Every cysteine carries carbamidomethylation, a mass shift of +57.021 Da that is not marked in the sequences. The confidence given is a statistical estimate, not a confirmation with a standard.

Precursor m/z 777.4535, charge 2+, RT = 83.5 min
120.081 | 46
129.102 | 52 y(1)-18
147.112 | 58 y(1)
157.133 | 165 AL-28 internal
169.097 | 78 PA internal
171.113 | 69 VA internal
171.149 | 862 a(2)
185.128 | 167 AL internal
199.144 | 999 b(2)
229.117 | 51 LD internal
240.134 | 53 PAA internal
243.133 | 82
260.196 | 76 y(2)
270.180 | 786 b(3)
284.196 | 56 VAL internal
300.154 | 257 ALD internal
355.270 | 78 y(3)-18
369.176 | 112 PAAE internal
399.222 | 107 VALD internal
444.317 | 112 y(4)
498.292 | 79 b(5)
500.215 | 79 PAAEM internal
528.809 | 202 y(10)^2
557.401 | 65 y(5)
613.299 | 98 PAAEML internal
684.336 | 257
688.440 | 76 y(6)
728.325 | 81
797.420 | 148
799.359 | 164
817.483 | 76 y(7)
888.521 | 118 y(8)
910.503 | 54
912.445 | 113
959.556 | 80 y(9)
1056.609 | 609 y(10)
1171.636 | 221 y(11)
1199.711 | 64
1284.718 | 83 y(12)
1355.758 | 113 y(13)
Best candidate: VVALDPAAEMLAILK
Confidence: 99%
Modified residues: none | Monoisotopic mass: 1552.8899 Da | Share of listed intensity explained: 86% | Bonds covered: 12 of 14 | Neutral mass: 1552.892 Da | Stretches of unproven order: A12-I13

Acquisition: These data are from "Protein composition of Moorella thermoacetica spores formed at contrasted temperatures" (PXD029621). Sample origin: Moorella thermoacetica ATCC 39073. Enzymatic digestion was performed using trypsin. Spectra were acquired by HCD fragmentation; the instrument was Exactive Plus.